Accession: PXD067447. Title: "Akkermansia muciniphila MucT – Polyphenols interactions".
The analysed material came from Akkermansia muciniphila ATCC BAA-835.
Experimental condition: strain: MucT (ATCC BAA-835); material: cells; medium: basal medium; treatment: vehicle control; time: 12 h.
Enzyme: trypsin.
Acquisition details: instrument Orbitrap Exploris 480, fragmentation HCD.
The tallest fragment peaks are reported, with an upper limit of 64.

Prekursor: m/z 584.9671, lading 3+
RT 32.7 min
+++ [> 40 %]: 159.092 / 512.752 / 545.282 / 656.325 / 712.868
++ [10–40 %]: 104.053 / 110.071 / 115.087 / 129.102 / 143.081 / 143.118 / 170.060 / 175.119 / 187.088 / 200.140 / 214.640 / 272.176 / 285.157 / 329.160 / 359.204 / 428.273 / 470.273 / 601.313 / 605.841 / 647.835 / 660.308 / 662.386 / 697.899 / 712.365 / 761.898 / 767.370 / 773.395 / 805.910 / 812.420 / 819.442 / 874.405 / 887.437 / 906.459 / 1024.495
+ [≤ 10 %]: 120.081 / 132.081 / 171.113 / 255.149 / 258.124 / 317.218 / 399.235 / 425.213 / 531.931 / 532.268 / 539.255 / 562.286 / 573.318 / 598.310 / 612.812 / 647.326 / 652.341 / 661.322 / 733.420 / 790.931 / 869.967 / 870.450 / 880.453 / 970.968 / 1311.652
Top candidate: AAWISTVHNIDWPSR 98%
Molecular formula: C80H117N23O22
Mass error: +2.9 ppm
Explained intensity: 53%
Backbone bonds with an ion: 12 of 14
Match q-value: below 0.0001
Protein: Fibronectin type-III domain-containing protein (Amuc_1593, B2ULM6)
Organism: Akkermansia muciniphila
Measured neutral mass: 1751.879 Da
Fragment annotation: {"imm H": 110.07, "a2": 115.09, "b2": 143.08, "imm W": 159.09, "y1": 175.12, "internal-AW": 258.12, "b3": 329.16, "y3": 359.20, "internal-STVH": 425.21, "y8^2": 512.75, "y4": 545.28, "y9^2": 562.29, "y10^2": 612.81, "y11-H2O^2": 647.33, "y11^2": 656.33, "y5": 660.31, "y12^2": 712.87, "y6": 773.40, "y13^2": 805.91, "y7": 887.44, "y8": 1024.50, "y11": 1311.65}